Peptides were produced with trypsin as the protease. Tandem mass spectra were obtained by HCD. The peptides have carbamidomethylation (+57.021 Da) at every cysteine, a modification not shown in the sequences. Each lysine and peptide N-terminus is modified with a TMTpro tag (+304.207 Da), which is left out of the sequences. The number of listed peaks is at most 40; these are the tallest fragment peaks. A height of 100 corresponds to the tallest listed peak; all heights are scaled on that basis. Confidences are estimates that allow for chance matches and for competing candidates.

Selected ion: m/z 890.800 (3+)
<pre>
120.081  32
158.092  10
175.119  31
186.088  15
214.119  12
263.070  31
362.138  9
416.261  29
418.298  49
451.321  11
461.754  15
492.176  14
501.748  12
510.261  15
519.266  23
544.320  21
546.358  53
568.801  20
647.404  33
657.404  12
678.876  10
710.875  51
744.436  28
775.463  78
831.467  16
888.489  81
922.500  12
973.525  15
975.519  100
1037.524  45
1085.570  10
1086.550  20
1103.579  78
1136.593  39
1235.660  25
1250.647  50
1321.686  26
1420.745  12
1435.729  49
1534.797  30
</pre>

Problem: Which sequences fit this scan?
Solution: IQTQM[+15.9949]DVVNAFQSGSSIQGALR
Confidence: confident

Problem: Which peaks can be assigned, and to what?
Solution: y10 975.519, y9 888.489, b4 775.463, y11 1103.579, b2 546.358, y12 1250.647, y14 1435.729, b1 418.298, b6 1037.524, b7 1136.593, b3 647.404, imm(F) 120.081, internal-M[+15.9949]D 263.070, y1 175.119, y15 1534.797, y4 416.261, y7 744.436, y13 1321.686, b8 1235.660, y5 544.320, y11-NH3 1086.550, y8 831.467, b6-CH4SO 973.525, internal-NA 186.088, internal-TQM[+15.9949]D 492.176, y6 657.404, b5 922.500, b10 1420.745, internal-VN 214.119, y1-NH3 158.092, y11-H2O 1085.570, internal-M[+15.9949]DV 362.138